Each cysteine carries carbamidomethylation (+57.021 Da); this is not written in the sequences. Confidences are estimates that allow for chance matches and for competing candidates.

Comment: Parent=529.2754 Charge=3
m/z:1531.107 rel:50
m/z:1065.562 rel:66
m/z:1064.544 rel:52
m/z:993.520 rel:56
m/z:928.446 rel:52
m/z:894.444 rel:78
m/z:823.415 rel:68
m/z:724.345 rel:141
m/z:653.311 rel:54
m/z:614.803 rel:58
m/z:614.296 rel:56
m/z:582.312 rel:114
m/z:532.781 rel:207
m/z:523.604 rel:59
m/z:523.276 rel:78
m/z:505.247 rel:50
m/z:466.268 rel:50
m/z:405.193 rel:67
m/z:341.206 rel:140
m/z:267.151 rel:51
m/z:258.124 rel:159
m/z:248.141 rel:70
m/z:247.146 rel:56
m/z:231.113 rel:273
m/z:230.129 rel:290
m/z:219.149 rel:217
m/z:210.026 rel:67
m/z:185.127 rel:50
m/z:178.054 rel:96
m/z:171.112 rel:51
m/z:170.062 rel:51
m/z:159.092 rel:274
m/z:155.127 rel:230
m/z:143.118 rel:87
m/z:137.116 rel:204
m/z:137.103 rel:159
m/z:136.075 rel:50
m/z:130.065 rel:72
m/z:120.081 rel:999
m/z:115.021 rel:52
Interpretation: QFFVAVER[+10.0083]EEWK[+8.0142]
Confidence in the match: very high, 99%
Mods: a heavy SILAC label on R8 and a heavy SILAC label on K12
Molecular formula: C62[13C]12H106N12[15N]6O20
Precursor error: -0.7 ppm
Matched intensity: 66%
Bond coverage: 6 of 11
Protein: Eukaryotic initiation factor 4A-III (EIF4A3, P38919)
Residues: 253-264
Precursor neutral mass: 1584.804 Da
Order taken from the database: Q1-F3, E7-E10
Peaks accounted for: imm(F) at 120.08; imm(W) at 159.09; y1 at 155.13; int FV-CO at 219.15; y8²⁺ at 532.78; y1-H2O at 137.12; b2-H2O at 258.12; y2 at 341.21; y9²⁺ at 582.31; int VA-CO at 143.12; prec-H2O³⁺ at 523.28; y6 at 894.44; a2 at 248.14; b3-H2O at 405.19; prec-NH3³⁺ at 523.60; b10-NH3²⁺ at 614.80; y7 at 993.52; int FV at 247.15; y8 at 1064.54; int VA at 171.11; int AVER[+10.0083] at 466.27; b4-NH3 at 505.25

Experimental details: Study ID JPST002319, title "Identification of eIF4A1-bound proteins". Source species: Homo sapiens. Sample details: strain: HEK293; material: cells; extract: streptavidin pulldown; silac mix: light naive cells vs heavy SBP-tagged eIF4A1-expressing cells. Peptides were produced with trypsin as the protease. These spectra were measured on Q Exactive.